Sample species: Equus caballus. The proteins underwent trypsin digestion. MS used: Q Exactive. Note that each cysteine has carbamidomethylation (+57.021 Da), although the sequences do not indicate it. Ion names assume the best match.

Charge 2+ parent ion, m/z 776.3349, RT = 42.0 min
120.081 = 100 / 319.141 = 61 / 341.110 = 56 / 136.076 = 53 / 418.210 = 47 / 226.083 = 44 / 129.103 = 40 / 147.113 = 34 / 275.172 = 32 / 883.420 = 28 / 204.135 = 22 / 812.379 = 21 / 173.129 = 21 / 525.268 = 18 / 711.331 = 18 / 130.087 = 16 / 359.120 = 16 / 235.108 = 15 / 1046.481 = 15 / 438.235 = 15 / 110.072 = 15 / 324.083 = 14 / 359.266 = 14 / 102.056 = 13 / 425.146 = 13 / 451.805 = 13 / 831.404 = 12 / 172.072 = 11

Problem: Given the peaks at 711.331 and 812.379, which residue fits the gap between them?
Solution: The observed gap, 101.048, agrees with the residue mass of threonine (T), 101.048.

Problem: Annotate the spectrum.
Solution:
102.056 a1
120.081 imm. F
129.103 y1-H2O
130.087 y1-NH3
136.076 imm. Y
147.113 y1
204.135 y2
226.083 b2-H2O
235.108 int YA
275.172 y3
341.110 b3-H2O
359.120 b3
438.235 y4
525.268 y5
711.331 y7
812.379 y8
883.420 y9
1046.481 y10

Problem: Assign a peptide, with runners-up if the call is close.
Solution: ENDFYATGESYAGK (99%)

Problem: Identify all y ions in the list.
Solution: y1, y2, y3, y4, y5, y7, y8, y9 and y10.

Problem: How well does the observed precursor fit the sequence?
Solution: Error in ppm: +1.8 (calculated m/z 776.3335).

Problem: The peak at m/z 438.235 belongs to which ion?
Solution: The signal at m/z 438.235 corresponds to y4, namely the last 4 residues (YAGK), charge 1+.